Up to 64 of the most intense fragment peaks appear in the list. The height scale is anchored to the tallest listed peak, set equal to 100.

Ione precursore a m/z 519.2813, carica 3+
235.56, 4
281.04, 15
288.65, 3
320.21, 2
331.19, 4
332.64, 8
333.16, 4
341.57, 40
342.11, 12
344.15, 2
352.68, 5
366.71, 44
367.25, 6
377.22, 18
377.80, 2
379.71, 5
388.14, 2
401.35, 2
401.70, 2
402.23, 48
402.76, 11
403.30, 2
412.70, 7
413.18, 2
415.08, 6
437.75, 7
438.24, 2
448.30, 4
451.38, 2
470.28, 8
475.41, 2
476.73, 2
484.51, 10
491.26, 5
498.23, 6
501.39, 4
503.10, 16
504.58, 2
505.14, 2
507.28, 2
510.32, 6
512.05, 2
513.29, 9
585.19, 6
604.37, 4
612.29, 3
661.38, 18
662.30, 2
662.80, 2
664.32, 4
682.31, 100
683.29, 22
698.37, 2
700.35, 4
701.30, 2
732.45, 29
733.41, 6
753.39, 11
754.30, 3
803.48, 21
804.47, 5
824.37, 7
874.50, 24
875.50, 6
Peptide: [TMTpro]-WLGAAAPDHTGR (prob. 0.99)
Mods: a TMTpro tag on the N-terminus; Error: -0.4 ppm; Cleavages seen: 9 of 11; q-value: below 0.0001; Protein: Tricorn protease homolog (KY5_2665c, A0A291Q885); Residues: 294-305; Neutral mass: 1554.822 Da; Order taken from the database: T10-R12
Matched peaks: 333.16 -> y3, 470.28 -> y4, 585.19 -> y5, 682.31 -> y6, 341.57 -> y6²⁺, 753.39 -> y7, 377.22 -> y7²⁺, 824.37 -> y8, 412.70 -> y8²⁺, 448.30 -> y9²⁺, 476.73 -> y10²⁺, 491.26 -> b1, 604.37 -> b2, 661.38 -> b3, 732.45 -> b4, 366.71 -> b4²⁺, 803.48 -> b5, 402.23 -> b5²⁺, 874.50 -> b6, 437.75 -> b6²⁺, 612.29 -> b9²⁺, 664.32 -> y6-H2O, 513.29 -> precursor-H2O³⁺, 662.30 -> b3 M+1, 683.29 -> y6 M+1, 733.41 -> b4 M+1, 754.30 -> y7 M+1, 804.47 -> b5 M+1, 875.50 -> b6 M+1

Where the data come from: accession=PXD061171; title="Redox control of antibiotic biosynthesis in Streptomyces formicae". Sample species: Streptomyces formicae. The sample: material: whole-cell biomass; medium: SFM agar; time: 5 days growth. The digestion used trypsin. Acquisition details: instrument Orbitrap Eclipse, fragmentation CID. Fragment m/z values are accurate only to about 0.5.